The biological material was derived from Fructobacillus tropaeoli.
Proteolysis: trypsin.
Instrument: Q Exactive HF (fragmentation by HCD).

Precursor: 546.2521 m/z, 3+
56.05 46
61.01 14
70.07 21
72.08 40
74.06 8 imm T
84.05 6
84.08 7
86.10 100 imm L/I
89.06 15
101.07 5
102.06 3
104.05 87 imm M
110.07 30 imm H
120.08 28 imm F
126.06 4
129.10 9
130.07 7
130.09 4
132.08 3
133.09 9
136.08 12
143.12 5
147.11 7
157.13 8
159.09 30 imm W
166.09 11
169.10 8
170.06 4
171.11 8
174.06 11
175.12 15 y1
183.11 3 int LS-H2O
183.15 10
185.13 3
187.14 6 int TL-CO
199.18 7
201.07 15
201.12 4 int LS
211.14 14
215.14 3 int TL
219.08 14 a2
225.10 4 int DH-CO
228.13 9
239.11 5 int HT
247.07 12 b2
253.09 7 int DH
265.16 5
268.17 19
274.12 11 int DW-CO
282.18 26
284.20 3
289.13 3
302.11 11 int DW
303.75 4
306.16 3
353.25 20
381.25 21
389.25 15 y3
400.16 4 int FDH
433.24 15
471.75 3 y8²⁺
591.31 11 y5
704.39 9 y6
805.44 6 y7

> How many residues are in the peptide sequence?
It contains 13 residues.

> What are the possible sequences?
- MDWFDHTLSDTIR	99%